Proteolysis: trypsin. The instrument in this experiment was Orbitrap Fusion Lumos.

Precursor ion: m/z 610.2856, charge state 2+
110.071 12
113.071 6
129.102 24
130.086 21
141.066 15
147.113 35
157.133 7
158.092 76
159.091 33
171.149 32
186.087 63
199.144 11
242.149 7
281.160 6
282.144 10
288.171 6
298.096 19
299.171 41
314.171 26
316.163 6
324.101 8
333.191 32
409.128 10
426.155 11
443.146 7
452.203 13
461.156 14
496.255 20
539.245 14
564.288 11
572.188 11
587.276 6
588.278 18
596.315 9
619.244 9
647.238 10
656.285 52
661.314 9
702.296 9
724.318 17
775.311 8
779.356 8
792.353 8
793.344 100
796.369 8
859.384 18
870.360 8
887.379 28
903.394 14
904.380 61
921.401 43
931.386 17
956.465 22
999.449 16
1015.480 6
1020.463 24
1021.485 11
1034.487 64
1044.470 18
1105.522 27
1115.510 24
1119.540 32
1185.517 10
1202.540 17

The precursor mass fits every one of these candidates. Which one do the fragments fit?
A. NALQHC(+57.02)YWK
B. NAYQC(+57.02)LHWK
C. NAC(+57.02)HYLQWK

A, namely NALQHC(+57.02)YWK. Matched b and y ions: 13 for A, 6 for B and 6 for C.

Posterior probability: 99%
Annotation:
147.113 → y1
333.191 → y2
496.255 → y3
656.285 → y4
793.344 → y5
921.401 → y6
1034.487 → y7
1105.522 → y8
186.087 → b2
299.171 → b3
564.288 → b5
724.318 → b6
887.379 → b7
129.102 → y1-H2O
130.086 → y1-NH3
316.163 → y2-NH3
904.380 → y6-NH3
281.160 → b3-H2O
282.144 → b3-NH3
870.360 → b7-NH3
158.092 → a2
859.384 → a7
242.149 → internal LQ
298.096 → internal HC(+57.02)
324.101 → internal C(+57.02)Y
426.155 → internal QHC(+57.02)
647.238 → internal HC(+57.02)YW
110.071 → imm H
159.091 → imm W